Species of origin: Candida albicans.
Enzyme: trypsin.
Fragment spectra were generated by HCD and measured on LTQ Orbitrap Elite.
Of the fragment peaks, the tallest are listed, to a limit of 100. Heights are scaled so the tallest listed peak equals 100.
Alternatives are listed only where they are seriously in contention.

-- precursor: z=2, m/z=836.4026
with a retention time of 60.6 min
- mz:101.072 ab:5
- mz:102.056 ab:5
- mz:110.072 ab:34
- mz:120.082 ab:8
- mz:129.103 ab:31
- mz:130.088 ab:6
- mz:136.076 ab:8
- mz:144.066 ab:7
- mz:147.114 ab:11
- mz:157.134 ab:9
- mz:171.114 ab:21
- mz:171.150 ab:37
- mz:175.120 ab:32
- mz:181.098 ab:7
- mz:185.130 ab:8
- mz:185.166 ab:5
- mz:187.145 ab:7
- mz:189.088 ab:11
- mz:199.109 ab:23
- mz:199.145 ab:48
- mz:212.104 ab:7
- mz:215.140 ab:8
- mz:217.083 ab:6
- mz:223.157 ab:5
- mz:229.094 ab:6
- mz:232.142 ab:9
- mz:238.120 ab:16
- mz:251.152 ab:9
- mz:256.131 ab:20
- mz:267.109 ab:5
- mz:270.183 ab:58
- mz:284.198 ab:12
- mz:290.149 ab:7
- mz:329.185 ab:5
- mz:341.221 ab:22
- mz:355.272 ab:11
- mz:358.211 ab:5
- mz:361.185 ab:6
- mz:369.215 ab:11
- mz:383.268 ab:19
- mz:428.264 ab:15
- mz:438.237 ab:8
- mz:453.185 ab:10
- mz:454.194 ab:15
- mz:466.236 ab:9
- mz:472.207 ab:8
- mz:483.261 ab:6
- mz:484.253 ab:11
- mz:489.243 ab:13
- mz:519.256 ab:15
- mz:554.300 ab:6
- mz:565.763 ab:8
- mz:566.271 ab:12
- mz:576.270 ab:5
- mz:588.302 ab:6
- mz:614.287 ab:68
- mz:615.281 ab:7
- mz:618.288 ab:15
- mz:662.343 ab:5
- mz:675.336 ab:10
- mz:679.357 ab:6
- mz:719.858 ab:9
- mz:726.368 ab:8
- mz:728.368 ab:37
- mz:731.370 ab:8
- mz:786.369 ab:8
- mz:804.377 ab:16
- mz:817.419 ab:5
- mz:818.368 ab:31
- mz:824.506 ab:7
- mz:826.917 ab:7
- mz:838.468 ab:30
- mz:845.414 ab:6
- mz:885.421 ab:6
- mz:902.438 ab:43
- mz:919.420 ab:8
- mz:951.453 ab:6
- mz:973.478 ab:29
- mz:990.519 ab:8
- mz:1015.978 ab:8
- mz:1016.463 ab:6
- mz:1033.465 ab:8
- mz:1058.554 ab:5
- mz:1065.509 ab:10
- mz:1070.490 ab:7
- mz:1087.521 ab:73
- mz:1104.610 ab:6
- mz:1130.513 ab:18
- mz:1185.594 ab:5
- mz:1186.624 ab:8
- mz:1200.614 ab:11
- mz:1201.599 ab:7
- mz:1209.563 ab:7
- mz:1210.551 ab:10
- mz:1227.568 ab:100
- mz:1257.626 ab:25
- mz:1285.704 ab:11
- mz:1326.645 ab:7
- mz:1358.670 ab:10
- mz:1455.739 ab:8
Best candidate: DTPTGINAGNIEQADR
Confidence: 99%
Close rivals: -
PTMs: none
Formula: C67H110N22O28
Precursor mass error: +2.8 ppm
Share of listed intensity explained: 31%
Backbone bonds with an ion: 14 of 15
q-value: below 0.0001
Measured neutral mass: 1670.791 Da
Stretches of unproven order: D1-T2
Ion assignments:
y10: 1087.52
y8: 902.44
y14²⁺: 728.37
y1: 175.12
y9: 973.48
y12: 1257.63
int(PTG): 256.13
int(PTG-H2O): 238.12
y5: 618.29
b5-H2O: 454.19
y4: 489.24
int(PTGI): 369.22
y11: 1200.61
a2: 189.09
y13: 1358.67
y14-NH3²⁺: 719.86
y14: 1455.74
b5: 472.21
y6: 731.37
y10-NH3: 1070.49
y2: 290.15
y7: 845.41
int(PTGINA): 554.30
y3: 361.19
int(PTGIN): 483.26
b2: 217.08
imm E: 102.06
imm Q: 101.07